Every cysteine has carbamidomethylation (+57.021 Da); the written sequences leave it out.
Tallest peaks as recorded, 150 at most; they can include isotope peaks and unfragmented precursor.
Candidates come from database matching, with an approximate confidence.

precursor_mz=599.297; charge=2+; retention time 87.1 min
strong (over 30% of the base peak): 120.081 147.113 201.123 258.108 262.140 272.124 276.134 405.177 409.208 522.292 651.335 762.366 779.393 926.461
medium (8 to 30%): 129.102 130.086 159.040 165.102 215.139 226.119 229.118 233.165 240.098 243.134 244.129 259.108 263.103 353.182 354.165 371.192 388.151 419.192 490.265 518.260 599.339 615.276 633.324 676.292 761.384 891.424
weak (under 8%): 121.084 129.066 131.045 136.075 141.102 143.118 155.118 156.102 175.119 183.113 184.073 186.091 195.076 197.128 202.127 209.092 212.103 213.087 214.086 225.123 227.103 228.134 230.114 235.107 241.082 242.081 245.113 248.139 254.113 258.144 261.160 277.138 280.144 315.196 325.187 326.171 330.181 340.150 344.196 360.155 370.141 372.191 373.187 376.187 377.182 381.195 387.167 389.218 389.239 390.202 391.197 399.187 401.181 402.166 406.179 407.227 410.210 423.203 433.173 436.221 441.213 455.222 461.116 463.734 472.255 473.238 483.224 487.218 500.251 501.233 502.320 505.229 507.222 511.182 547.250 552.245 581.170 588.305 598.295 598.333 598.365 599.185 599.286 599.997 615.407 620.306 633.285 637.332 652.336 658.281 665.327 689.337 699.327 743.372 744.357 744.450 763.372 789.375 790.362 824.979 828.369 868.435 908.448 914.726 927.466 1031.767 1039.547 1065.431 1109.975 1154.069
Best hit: [Carbamyl]-DIFQEIFDK
Estimated confidence: confident
Modifications: carbamylation on the N-terminus; Monoisotopic mass: 1196.5714 Da; Measured neutral mass: 1196.579 Da
Matched peaks:
409.208,y3
262.140,y2
120.081,imm F
405.177,internal FQE
926.461,y7
276.134,internal FQ
272.124,b2
651.335,y5
762.366,y6-NH3
147.113,y1
522.292,y4
779.393,y6
258.108,internal QE
129.102,y1-H2O
518.260,internal IFQE
233.165,internal IF-CO
244.129,a2
419.192,b3
371.192,internal QEI
130.086,y1-NH3
676.292,b5
159.040,b1
633.324,y5-H2O
761.384,y6-H2O
243.134,internal EI
215.139,internal EI-CO
263.103,internal FD
353.182,internal QEI-H2O
240.098,internal QE-H2O
131.045,a1
376.187,internal IFD
1039.547,y8
326.171,y5 2+
261.160,internal IF
391.197,a3
230.114,internal QE-CO
789.375,b6
389.218,internal IFQ
927.466,y7 M+1
245.113,y2-NH3
235.107,internal FD-CO
547.250,b4
455.222,y7-NH3 2+
225.123,internal EI-H2O
505.229,internal EIFD
908.448,y7-H2O
390.202,y6 2+
463.734,y7 2+
248.139,internal FQ-CO
401.181,b3-H2O
410.210,y3 M+1
763.372,y6-NH3 M+1
381.195,y6-H2O 2+
406.179,internal FQE M+1
658.281,b5-H2O
254.113,b2-H2O
652.336,y5 M+1
121.084,imm F M+1
387.167,internal FQE-H2O
277.138,internal FQ M+1

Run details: In terms of species, the sample is from Homo sapiens. Recorded for this sample: clinical group: histologically normal; time: fetal; material: brain; extract: basic reversed-phase peptide fractionation; method: basic reversed-phase fractionation, LTQ Orbitrap Elite; fraction: 12. Digestion was done with trypsin. The fragmentation method was HCD.